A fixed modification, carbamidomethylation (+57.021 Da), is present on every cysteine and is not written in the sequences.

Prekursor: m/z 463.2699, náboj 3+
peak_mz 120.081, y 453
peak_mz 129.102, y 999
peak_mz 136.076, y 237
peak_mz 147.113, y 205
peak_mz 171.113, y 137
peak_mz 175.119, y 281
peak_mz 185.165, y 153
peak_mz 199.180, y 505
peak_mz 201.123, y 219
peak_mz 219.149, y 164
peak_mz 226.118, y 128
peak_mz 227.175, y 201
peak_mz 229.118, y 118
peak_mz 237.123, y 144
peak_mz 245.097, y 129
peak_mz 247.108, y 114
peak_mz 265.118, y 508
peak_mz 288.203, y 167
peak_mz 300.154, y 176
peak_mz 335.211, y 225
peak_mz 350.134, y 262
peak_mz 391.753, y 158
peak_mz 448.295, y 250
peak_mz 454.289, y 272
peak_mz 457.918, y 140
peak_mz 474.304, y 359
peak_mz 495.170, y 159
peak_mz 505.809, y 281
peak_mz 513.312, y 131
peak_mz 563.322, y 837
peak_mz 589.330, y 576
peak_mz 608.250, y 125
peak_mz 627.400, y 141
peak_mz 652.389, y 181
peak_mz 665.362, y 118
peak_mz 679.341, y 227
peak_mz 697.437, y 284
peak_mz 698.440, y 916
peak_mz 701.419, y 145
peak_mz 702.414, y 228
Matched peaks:
y1+	175.119
y2+	288.203
y4+	474.304
y5+	589.330
y6+	702.414
Leading candidate: LKPM(ox)VTLDSVLR [fairly confident, 90%]
PTMs: oxidation on M4; Molecular formula: C61H110N16O18S; Precursor error: -1.9 ppm; Matched intensity: 15%; Backbone bonds with an ion: 5 of 11; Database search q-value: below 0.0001; Neutral mass: 1386.788 Da

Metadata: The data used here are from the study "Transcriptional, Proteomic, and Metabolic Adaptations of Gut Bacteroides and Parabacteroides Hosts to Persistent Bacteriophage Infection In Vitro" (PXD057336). Pellets and lyophilized supernatants were lysed in SDS/TEAB, reduced with DTT, alkylated with IAA and trypsin-digested on S-Trap columns. 1D nanoLC-MS/MS ran on a 75 cm C18 column with a 140 min gradient on an Orbitrap Exploris 480, top-15 DDA. Protease for the digest: trypsin. How were the spectra acquired? On Orbitrap Exploris 480, using HCD.